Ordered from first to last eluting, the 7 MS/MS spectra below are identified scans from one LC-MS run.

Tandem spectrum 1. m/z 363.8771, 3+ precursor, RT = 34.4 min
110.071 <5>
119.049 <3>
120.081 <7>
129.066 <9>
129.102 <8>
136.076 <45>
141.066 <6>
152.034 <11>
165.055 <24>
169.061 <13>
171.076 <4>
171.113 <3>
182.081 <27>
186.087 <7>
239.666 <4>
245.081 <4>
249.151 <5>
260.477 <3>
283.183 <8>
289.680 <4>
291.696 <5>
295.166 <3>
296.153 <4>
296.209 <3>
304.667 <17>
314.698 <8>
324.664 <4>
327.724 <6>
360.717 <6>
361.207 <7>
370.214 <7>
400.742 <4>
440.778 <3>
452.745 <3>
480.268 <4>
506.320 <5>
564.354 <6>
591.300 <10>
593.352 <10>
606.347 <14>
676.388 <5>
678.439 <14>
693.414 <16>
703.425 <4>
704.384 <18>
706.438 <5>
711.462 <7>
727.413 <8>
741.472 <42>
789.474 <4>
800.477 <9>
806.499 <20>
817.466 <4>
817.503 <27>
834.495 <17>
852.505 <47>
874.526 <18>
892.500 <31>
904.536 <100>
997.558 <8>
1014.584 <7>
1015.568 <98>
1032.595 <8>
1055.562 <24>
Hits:
1. GQSPRRLIY - near certain
Precursor neutral mass: 1088.609 Da
Matched peaks:
110.071 <5> (?)
119.049 <3> (?)
120.081 <7> (?)
129.066 <9> (?)
129.102 <8> (?)
136.076 <45> (Y immonium)
141.066 <6> (?)
152.034 <11> (?)
165.055 <24> (?)
169.061 <13> (b2-NH3)
171.076 <4> (?)
171.113 <3> (?)
182.081 <27> (y1)
186.087 <7> (b2)
239.666 <4> (?)
245.081 <4> (?)
249.151 <5> (?)
260.477 <3> (?)
283.183 <8> (?)
289.680 <4> (?)
291.696 <5> (?)
295.166 <3> (y2)
296.153 <4> (?)
296.209 <3> (?)
304.667 <17> (?)
314.698 <8> (?)
324.664 <4> (?)
327.724 <6> (?)
360.717 <6> (?)
361.207 <7> (?)
370.214 <7> (?)
400.742 <4> (y6-NH3(2+))
440.778 <3> (?)
452.745 <3> (?)
480.268 <4> (?)
506.320 <5> (?)
564.354 <6> (y4)
591.300 <10> (?)
593.352 <10> (?)
606.347 <14> (?)
676.388 <5> (?)
678.439 <14> (?)
693.414 <16> (?)
703.425 <4> (y5-NH3)
704.384 <18> (?)
706.438 <5> (?)
711.462 <7> (?)
727.413 <8> (?)
741.472 <42> (?)
789.474 <4> (?)
800.477 <9> (y6-NH3)
806.499 <20> (?)
817.466 <4> (?)
817.503 <27> (y6)
834.495 <17> (?)
852.505 <47> (?)
874.526 <18> (?)
892.500 <31> (?)
904.536 <100> (y7)
997.558 <8> (?)
1014.584 <7> (y8-H2O)
1015.568 <98> (y8-NH3)
1032.595 <8> (y8)
1055.562 <24> (?)

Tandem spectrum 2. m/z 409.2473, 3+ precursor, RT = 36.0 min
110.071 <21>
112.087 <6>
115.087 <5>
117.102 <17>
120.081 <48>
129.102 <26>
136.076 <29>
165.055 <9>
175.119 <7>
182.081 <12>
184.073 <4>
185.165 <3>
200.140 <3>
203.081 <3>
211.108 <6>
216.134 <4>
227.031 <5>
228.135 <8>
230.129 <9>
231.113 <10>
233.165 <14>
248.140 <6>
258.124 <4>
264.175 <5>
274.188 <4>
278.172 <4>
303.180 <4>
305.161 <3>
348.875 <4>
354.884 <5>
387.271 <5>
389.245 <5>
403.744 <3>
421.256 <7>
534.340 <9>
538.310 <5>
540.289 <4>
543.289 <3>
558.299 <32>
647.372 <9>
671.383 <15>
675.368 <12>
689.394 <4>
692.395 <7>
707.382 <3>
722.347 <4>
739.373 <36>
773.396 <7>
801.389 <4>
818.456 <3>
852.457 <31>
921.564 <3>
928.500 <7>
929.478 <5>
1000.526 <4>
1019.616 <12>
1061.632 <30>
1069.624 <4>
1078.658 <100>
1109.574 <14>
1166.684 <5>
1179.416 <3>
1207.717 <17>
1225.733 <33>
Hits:
1. RLREHLVRF - near certain
Precursor neutral mass: 1224.720 Da
Matched peaks:
110.071 <21> (H immonium)
112.087 <6> (R-NH3 immonium)
115.087 <5> (?)
117.102 <17> (?)
120.081 <48> (F immonium)
129.102 <26> (?)
136.076 <29> (?)
165.055 <9> (?)
175.119 <7> (?)
182.081 <12> (?)
184.073 <4> (?)
185.165 <3> (?)
200.140 <3> (?)
203.081 <3> (?)
211.108 <6> (?)
216.134 <4> (?)
227.031 <5> (?)
228.135 <8> (?)
230.129 <9> (?)
231.113 <10> (?)
233.165 <14> (?)
248.140 <6> (?)
258.124 <4> (?)
264.175 <5> (?)
274.188 <4> (?)
278.172 <4> (b4(2+))
303.180 <4> (?)
305.161 <3> (y2-NH3)
348.875 <4> (?)
354.884 <5> (?)
387.271 <5> (?)
389.245 <5> (?)
403.744 <3> (?)
421.256 <7> (y3)
534.340 <9> (y4)
538.310 <5> (b4-NH3)
540.289 <4> (?)
543.289 <3> (?)
558.299 <32> (?)
647.372 <9> (?)
671.383 <15> (?)
675.368 <12> (b5-NH3)
689.394 <4> (?)
692.395 <7> (b5)
707.382 <3> (?)
722.347 <4> (?)
739.373 <36> (?)
773.396 <7> (?)
801.389 <4> (?)
818.456 <3> (?)
852.457 <31> (?)
921.564 <3> (?)
928.500 <7> (?)
929.478 <5> (?)
1000.526 <4> (?)
1019.616 <12> (?)
1061.632 <30> (?)
1069.624 <4> (y8)
1078.658 <100> (?)
1109.574 <14> (?)
1166.684 <5> (?)
1179.416 <3> (?)
1207.717 <17> (?)
1225.733 <33> (precursor)

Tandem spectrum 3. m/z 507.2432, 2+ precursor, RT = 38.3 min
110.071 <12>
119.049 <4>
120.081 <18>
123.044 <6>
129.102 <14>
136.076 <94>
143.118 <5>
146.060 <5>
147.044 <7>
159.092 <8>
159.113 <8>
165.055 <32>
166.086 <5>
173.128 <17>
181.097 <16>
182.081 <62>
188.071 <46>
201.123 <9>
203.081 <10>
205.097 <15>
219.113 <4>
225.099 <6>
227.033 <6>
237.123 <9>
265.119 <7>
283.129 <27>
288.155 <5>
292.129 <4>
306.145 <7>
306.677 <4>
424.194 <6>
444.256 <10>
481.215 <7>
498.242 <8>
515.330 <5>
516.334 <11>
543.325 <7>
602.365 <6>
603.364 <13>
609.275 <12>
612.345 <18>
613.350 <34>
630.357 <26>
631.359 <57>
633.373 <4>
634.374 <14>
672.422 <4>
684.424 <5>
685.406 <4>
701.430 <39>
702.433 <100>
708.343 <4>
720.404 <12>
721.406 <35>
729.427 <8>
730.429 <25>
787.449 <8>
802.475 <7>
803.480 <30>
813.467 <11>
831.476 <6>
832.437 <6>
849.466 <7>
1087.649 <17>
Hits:
1. GQSHAQVTW - very likely
Precursor neutral mass: 1012.472 Da
Matched peaks:
110.071 <12> (H immonium)
119.049 <4> (?)
120.081 <18> (?)
123.044 <6> (?)
129.102 <14> (?)
136.076 <94> (?)
143.118 <5> (?)
146.060 <5> (?)
147.044 <7> (?)
159.092 <8> (W immonium)
159.113 <8> (?)
165.055 <32> (?)
166.086 <5> (?)
173.128 <17> (?)
181.097 <16> (?)
182.081 <62> (?)
188.071 <46> (?)
201.123 <9> (?)
203.081 <10> (?)
205.097 <15> (y1)
219.113 <4> (?)
225.099 <6> (?)
227.033 <6> (?)
237.123 <9> (?)
265.119 <7> (?)
283.129 <27> (?)
288.155 <5> (?)
292.129 <4> (?)
306.145 <7> (y2)
306.677 <4> (?)
424.194 <6> (?)
444.256 <10> (?)
481.215 <7> (b5)
498.242 <8> (precursor-H2O(2+))
515.330 <5> (?)
516.334 <11> (?)
543.325 <7> (?)
602.365 <6> (?)
603.364 <13> (?)
609.275 <12> (b6)
612.345 <18> (?)
613.350 <34> (?)
630.357 <26> (?)
631.359 <57> (?)
633.373 <4> (?)
634.374 <14> (?)
672.422 <4> (?)
684.424 <5> (?)
685.406 <4> (?)
701.430 <39> (?)
702.433 <100> (?)
708.343 <4> (b7)
720.404 <12> (?)
721.406 <35> (?)
729.427 <8> (?)
730.429 <25> (?)
787.449 <8> (?)
802.475 <7> (?)
803.480 <30> (?)
813.467 <11> (?)
831.476 <6> (?)
832.437 <6> (?)
849.466 <7> (?)
1087.649 <17> (?)
Probable co-eluting peptide: RLSSVSVTY [z=2] - y1 182.081, y2 283.129, b4 444.256, b5 543.325, b6 630.357, b7 729.427

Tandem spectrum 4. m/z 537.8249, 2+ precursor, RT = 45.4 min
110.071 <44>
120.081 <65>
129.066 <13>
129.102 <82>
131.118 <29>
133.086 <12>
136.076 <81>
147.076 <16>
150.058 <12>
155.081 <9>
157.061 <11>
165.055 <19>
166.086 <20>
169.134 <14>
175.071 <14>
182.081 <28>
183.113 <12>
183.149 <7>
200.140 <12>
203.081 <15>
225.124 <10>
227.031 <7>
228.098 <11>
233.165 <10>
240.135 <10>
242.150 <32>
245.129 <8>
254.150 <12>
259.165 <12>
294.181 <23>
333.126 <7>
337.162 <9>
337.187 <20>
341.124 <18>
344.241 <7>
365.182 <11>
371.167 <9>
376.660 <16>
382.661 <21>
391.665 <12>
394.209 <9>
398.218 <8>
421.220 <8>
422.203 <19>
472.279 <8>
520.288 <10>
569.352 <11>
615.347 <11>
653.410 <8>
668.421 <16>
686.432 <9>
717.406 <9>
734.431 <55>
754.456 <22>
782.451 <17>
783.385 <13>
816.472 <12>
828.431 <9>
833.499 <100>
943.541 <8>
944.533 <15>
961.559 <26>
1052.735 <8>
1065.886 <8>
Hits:
1. IQVGNRIKF - near certain
Precursor neutral mass: 1073.635 Da
Matched peaks:
110.071 <44> (?)
120.081 <65> (F immonium)
129.066 <13> (?)
129.102 <82> (?)
131.118 <29> (?)
133.086 <12> (?)
136.076 <81> (?)
147.076 <16> (?)
150.058 <12> (?)
155.081 <9> (?)
157.061 <11> (?)
165.055 <19> (?)
166.086 <20> (y1)
169.134 <14> (?)
175.071 <14> (?)
182.081 <28> (?)
183.113 <12> (?)
183.149 <7> (?)
200.140 <12> (?)
203.081 <15> (?)
225.124 <10> (b2-NH3)
227.031 <7> (?)
228.098 <11> (?)
233.165 <10> (?)
240.135 <10> (?)
242.150 <32> (b2)
245.129 <8> (?)
254.150 <12> (?)
259.165 <12> (?)
294.181 <23> (y2)
333.126 <7> (?)
337.162 <9> (?)
337.187 <20> (?)
341.124 <18> (?)
344.241 <7> (?)
365.182 <11> (?)
371.167 <9> (?)
376.660 <16> (?)
382.661 <21> (?)
391.665 <12> (?)
394.209 <9> (?)
398.218 <8> (?)
421.220 <8> (?)
422.203 <19> (?)
472.279 <8> (?)
520.288 <10> (?)
569.352 <11> (?)
615.347 <11> (?)
653.410 <8> (?)
668.421 <16> (?)
686.432 <9> (?)
717.406 <9> (y6-NH3)
734.431 <55> (y6)
754.456 <22> (?)
782.451 <17> (?)
783.385 <13> (?)
816.472 <12> (y7-NH3)
828.431 <9> (?)
833.499 <100> (y7)
943.541 <8> (?)
944.533 <15> (y8-NH3)
961.559 <26> (y8)
1052.735 <8> (?)
1065.886 <8> (?)

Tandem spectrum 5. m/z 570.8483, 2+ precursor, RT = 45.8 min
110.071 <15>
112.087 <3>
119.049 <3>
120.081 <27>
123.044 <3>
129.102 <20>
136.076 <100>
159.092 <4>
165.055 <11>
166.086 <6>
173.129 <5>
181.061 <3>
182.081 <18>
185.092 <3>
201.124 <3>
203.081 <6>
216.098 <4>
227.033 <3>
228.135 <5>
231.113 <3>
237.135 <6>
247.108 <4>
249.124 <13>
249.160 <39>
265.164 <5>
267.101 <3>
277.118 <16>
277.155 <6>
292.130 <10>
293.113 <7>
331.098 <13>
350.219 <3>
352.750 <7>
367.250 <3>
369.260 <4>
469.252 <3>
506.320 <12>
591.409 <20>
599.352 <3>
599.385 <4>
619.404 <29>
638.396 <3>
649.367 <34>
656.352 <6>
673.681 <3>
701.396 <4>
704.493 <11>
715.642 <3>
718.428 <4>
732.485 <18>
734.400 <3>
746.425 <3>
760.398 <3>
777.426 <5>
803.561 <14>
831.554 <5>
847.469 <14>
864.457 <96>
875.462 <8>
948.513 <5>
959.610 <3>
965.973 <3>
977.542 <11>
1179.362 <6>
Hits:
1. VLRHLIVQY - near certain
Precursor neutral mass: 1139.682 Da
Matched peaks:
110.071 <15> (H immonium)
112.087 <3> (R-NH3 immonium)
119.049 <3> (?)
120.081 <27> (?)
123.044 <3> (?)
129.102 <20> (?)
136.076 <100> (Y immonium)
159.092 <4> (?)
165.055 <11> (?)
166.086 <6> (?)
173.129 <5> (?)
181.061 <3> (?)
182.081 <18> (y1)
185.092 <3> (?)
201.124 <3> (?)
203.081 <6> (?)
216.098 <4> (?)
227.033 <3> (?)
228.135 <5> (?)
231.113 <3> (?)
237.135 <6> (?)
247.108 <4> (?)
249.124 <13> (?)
249.160 <39> (?)
265.164 <5> (?)
267.101 <3> (?)
277.118 <16> (?)
277.155 <6> (?)
292.130 <10> (y2-H2O)
293.113 <7> (y2-NH3)
331.098 <13> (?)
350.219 <3> (?)
352.750 <7> (?)
367.250 <3> (?)
369.260 <4> (b3)
469.252 <3> (?)
506.320 <12> (b4)
591.409 <20> (a5)
599.352 <3> (?)
599.385 <4> (?)
619.404 <29> (b5)
638.396 <3> (?)
649.367 <34> (?)
656.352 <6> (?)
673.681 <3> (?)
701.396 <4> (?)
704.493 <11> (a6)
715.642 <3> (?)
718.428 <4> (?)
732.485 <18> (b6)
734.400 <3> (?)
746.425 <3> (?)
760.398 <3> (?)
777.426 <5> (?)
803.561 <14> (a7)
831.554 <5> (b7)
847.469 <14> (?)
864.457 <96> (?)
875.462 <8> (?)
948.513 <5> (?)
959.610 <3> (b8)
965.973 <3> (?)
977.542 <11> (?)
1179.362 <6> (?)
Probable co-eluting peptide: YLSQPRLTY [z=2] - b2 277.155, y5 649.367, y6 777.426, y7 864.457, y8 977.542

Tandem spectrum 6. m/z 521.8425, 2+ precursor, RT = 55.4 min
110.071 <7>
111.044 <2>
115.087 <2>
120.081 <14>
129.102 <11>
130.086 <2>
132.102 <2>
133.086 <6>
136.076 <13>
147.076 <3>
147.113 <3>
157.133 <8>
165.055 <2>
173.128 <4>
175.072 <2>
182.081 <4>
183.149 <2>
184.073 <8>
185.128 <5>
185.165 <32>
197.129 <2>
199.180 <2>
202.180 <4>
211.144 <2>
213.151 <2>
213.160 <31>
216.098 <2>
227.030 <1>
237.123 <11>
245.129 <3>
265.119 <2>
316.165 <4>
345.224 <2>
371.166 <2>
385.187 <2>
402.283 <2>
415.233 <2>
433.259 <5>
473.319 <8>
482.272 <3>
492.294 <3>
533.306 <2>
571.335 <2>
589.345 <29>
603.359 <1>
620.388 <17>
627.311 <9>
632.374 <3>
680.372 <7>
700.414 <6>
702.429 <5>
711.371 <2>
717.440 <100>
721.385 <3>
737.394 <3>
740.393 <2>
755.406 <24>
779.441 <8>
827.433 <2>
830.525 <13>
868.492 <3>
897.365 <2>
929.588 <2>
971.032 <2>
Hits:
1. LVIPFAVRK - near certain
Precursor neutral mass: 1041.670 Da
Matched peaks:
110.071 <7> (?)
111.044 <2> (?)
115.087 <2> (?)
120.081 <14> (F immonium)
129.102 <11> (y1-H2O)
130.086 <2> (y1-NH3)
132.102 <2> (?)
133.086 <6> (?)
136.076 <13> (?)
147.076 <3> (?)
147.113 <3> (y1)
157.133 <8> (?)
165.055 <2> (?)
173.128 <4> (?)
175.072 <2> (?)
182.081 <4> (?)
183.149 <2> (internal IP-CO)
184.073 <8> (?)
185.128 <5> (?)
185.165 <32> (a2)
197.129 <2> (?)
199.180 <2> (?)
202.180 <4> (?)
211.144 <2> (internal IP)
213.151 <2> (?)
213.160 <31> (b2)
216.098 <2> (?)
227.030 <1> (?)
237.123 <11> (?)
245.129 <3> (internal PF)
265.119 <2> (?)
316.165 <4> (internal PFA)
345.224 <2> (?)
371.166 <2> (?)
385.187 <2> (?)
402.283 <2> (y3)
415.233 <2> (internal PFAV)
433.259 <5> (?)
473.319 <8> (y4)
482.272 <3> (?)
492.294 <3> (?)
533.306 <2> (?)
571.335 <2> (internal PFAVR)
589.345 <29> (?)
603.359 <1> (y5-NH3)
620.388 <17> (y5)
627.311 <9> (?)
632.374 <3> (?)
680.372 <7> (?)
700.414 <6> (y6-NH3)
702.429 <5> (?)
711.371 <2> (?)
717.440 <100> (y6)
721.385 <3> (?)
737.394 <3> (?)
740.393 <2> (?)
755.406 <24> (?)
779.441 <8> (?)
827.433 <2> (?)
830.525 <13> (y7)
868.492 <3> (?)
897.365 <2> (?)
929.588 <2> (y8)
971.032 <2> (?)

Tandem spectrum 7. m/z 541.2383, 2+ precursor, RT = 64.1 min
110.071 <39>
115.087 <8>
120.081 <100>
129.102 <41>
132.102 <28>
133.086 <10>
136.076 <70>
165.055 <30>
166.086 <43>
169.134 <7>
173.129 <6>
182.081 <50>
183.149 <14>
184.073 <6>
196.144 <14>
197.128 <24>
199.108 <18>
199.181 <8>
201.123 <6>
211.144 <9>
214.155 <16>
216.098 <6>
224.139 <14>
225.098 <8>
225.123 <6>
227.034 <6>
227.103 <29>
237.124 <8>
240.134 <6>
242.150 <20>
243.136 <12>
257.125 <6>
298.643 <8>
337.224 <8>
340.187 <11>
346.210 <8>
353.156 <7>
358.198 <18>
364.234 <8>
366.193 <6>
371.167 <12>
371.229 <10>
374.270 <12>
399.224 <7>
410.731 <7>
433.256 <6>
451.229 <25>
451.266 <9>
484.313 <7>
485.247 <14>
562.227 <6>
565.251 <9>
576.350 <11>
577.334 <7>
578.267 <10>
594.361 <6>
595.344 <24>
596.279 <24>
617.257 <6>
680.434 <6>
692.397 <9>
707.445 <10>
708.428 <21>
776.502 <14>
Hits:
1. IQMDEPMAF - near certain
Precursor neutral mass: 1080.462 Da
Matched peaks:
110.071 <39> (?)
115.087 <8> (?)
120.081 <100> (F immonium)
129.102 <41> (?)
132.102 <28> (?)
133.086 <10> (?)
136.076 <70> (?)
165.055 <30> (?)
166.086 <43> (y1)
169.134 <7> (?)
173.129 <6> (?)
182.081 <50> (?)
183.149 <14> (?)
184.073 <6> (?)
196.144 <14> (?)
197.128 <24> (?)
199.108 <18> (?)
199.181 <8> (?)
201.123 <6> (?)
211.144 <9> (?)
214.155 <16> (a2)
216.098 <6> (?)
224.139 <14> (b2-H2O)
225.098 <8> (?)
225.123 <6> (b2-NH3)
227.034 <6> (?)
227.103 <29> (?)
237.124 <8> (y2)
240.134 <6> (?)
242.150 <20> (b2)
243.136 <12> (?)
257.125 <6> (?)
298.643 <8> (?)
337.224 <8> (?)
340.187 <11> (?)
346.210 <8> (?)
353.156 <7> (?)
358.198 <18> (?)
364.234 <8> (?)
366.193 <6> (?)
371.167 <12> (?)
371.229 <10> (?)
374.270 <12> (?)
399.224 <7> (?)
410.731 <7> (?)
433.256 <6> (?)
451.229 <25> (?)
451.266 <9> (?)
484.313 <7> (?)
485.247 <14> (?)
562.227 <6> (?)
565.251 <9> (?)
576.350 <11> (?)
577.334 <7> (?)
578.267 <10> (?)
594.361 <6> (?)
595.344 <24> (?)
596.279 <24> (?)
617.257 <6> (b5)
680.434 <6> (?)
692.397 <9> (?)
707.445 <10> (?)
708.428 <21> (?)
776.502 <14> (?)

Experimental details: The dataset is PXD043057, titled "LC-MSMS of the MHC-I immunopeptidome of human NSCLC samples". Species: Homo sapiens. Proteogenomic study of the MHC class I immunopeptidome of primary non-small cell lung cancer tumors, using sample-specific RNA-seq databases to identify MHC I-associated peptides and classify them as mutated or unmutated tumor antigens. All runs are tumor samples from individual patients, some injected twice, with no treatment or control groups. Recorded for this sample: material: lung tumor tissue; clinical group: non-small cell lung carcinoma; extract: MHC class I immunoprecipitation (W6/32), eluted peptides. Prep note: protease digestion skipped. Tandem mass spectra were obtained on orbitrap.